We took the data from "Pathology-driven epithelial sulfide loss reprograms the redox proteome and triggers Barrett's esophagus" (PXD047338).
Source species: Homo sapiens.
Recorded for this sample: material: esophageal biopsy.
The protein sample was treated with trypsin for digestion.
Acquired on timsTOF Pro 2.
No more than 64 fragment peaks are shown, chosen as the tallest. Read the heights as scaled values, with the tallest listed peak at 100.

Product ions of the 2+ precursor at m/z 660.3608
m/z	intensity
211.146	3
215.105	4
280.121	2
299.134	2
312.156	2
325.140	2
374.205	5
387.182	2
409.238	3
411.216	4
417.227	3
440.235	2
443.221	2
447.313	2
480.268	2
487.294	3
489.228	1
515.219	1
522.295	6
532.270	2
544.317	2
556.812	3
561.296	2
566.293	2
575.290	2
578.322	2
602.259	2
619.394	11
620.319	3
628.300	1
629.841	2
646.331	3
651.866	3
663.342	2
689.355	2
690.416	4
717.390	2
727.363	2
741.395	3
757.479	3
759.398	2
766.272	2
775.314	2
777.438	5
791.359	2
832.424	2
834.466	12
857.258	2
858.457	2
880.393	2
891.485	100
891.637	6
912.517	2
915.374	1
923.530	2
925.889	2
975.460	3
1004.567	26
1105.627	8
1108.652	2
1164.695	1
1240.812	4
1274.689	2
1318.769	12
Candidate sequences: {"DVTIGGSAPIYVK": "very high"}
Formula: C60H98N14O19
Share of listed intensity explained: 56%
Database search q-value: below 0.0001
Source protein: Partitioning defective 3 homolog (PARD3, Q8TEW0)
Protein positions: 479-491
Protein's organism: Homo sapiens
Measured neutral mass: 1318.707 Da
Stretches of unproven order: D1-V2, A8-I10, Y11-K13
Fragment assignments: 215.105 (b2), 374.205 (int. PIY), 409.238 (y3), 411.216 (b4-H2O), 544.317 (y11-H2O++), 690.416 (y6), 777.438 (y7), 834.466 (y8), 891.485 (y9), 1004.567 (y10), 1105.627 (y11)